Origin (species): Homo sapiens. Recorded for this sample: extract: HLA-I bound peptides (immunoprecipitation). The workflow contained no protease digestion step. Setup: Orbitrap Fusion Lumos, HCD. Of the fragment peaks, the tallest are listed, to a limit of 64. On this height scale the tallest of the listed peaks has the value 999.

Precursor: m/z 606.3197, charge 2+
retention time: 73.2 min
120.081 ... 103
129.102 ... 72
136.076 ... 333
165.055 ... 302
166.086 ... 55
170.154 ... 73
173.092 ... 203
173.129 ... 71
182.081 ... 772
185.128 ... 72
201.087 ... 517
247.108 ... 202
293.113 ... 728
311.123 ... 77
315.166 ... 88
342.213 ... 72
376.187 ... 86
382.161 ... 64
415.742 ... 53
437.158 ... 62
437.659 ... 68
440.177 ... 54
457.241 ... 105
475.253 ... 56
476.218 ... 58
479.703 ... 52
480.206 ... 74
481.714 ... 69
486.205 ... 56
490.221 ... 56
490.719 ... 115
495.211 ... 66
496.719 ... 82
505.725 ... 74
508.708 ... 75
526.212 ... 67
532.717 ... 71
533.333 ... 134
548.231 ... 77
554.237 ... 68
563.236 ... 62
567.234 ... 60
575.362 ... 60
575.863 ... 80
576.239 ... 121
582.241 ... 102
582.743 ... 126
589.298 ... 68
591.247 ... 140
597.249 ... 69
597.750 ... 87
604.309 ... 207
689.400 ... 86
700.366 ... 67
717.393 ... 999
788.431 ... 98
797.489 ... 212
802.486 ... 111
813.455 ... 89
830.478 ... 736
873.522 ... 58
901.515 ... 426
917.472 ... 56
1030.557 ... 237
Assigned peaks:
120.081,Imm-F
136.076,Imm-Y
173.092,int(AE-CO)
182.081,y1
185.128,int(IA)
201.087,int(AE)
293.113,y2-H2O
311.123,y2
342.213,b3
376.187,int(DFL)
382.161,y3
415.742,b7++
457.241,b4
475.253,int(VDFL)
604.309,b5
689.400,a6
700.366,b6-NH3
717.393,b6
802.486,a7
813.455,b7-NH3
830.478,b7
873.522,a8
901.515,b8
1030.557,b9
Best hit: KNVDFLIAEY - 99%
Molecular formula: C57H86N12O17
Error: +1.2 ppm
Cleavages seen: 7 of 9
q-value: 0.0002
Measured neutral mass: 1210.625 Da
Order taken from the database: K1-V3